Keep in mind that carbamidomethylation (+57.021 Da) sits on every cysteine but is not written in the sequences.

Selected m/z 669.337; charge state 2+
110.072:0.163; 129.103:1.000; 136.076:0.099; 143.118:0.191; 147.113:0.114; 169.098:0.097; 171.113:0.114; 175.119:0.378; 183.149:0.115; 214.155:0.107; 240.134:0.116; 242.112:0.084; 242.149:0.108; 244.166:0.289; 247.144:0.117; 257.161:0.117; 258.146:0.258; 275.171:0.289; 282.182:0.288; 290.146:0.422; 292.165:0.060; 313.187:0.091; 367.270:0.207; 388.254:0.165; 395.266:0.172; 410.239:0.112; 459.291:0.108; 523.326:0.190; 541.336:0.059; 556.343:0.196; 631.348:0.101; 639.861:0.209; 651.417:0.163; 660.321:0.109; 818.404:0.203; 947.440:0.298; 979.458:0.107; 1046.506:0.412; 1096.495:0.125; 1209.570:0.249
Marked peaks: {"y1 +R": 175.119, "y2 +D": 290.146, "y7": 818.404, "y8 +E": 947.440, "y9 +V": 1046.506, "y10 +Y": 1209.570, "b2 +KY": 292.165, "int QLA": 313.187, "immonium Y": 136.076}
Ranking:
1. KYVETQLADDR (prob. 0.99)
Mods: none
Intensity explained: 28%
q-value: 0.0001
From protein: Uncharacterized protein (MXAN_4968, Q1D2J9)
Species: Myxococcus xanthus

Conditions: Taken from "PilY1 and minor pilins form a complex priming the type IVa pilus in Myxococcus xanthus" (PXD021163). Biological source: Myxococcus xanthus DK 1622. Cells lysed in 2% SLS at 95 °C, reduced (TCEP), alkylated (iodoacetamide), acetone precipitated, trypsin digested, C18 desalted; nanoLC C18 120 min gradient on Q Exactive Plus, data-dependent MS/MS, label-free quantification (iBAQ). Sample details: strain: DK1622 derivative. Proteins were cut into peptides with trypsin.